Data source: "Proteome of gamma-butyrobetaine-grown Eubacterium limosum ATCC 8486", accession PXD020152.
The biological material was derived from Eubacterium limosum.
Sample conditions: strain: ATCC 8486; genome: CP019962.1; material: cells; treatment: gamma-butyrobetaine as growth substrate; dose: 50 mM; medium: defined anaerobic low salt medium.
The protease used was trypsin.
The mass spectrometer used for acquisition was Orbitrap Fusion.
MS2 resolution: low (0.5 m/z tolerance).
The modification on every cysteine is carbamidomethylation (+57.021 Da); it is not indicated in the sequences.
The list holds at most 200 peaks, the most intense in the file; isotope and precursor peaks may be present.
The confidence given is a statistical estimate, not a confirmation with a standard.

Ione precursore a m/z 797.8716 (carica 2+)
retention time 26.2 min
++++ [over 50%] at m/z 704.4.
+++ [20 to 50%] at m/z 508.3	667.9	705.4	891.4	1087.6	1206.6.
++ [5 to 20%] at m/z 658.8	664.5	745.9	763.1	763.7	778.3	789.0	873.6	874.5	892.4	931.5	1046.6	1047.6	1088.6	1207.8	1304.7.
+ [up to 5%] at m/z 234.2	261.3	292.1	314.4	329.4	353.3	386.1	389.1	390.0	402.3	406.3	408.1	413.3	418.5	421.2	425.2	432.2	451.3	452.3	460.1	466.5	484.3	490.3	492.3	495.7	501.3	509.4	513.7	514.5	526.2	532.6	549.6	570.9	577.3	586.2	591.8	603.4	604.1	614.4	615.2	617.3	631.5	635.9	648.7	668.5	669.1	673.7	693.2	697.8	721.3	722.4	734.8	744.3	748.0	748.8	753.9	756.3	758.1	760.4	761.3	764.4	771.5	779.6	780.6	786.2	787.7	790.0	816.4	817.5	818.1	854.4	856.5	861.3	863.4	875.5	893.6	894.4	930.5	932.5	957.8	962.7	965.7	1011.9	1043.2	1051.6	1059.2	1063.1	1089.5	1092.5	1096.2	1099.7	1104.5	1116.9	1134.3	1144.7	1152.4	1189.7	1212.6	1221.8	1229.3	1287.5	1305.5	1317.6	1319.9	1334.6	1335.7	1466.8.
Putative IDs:
- FIQCN(+0.98)GGLPVGCSGK 99%
PTMs: deamidation on N5
Explained intensity: 65%
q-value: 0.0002
Source protein: Probable tRNA sulfurtransferase (thiI, A0AAC9QXX2)
Neutral mass: 1593.729 Da
Residues whose order the peaks leave open: F1-I2, P9-V10, S13-K15
Assignments:
261.3 → b2
508.3 → y5
509.4 → y5 13C
658.8 → y13-H2O^2
667.9 → y13^2
704.4 → y7
705.4 → y7 13C
761.3 → b7-NH3
778.3 → b7
789.0 → precursor-H2O^2
817.5 → y8
856.5 → y9-H2O
873.6 → b8-H2O
874.5 → y9
875.5 → y9 13C
891.4 → b8
892.4 → b8 13C
931.5 → y10
932.5 → y10 13C
1046.6 → y11
1047.6 → y11 13C
1087.6 → b10
1088.6 → b10 13C
1144.7 → b11
1206.6 → y12
1207.8 → y12 13C
1304.7 → b12
1305.5 → b12 13C
1317.6 → y13-NH3
1334.6 → y13
1335.7 → y13 13C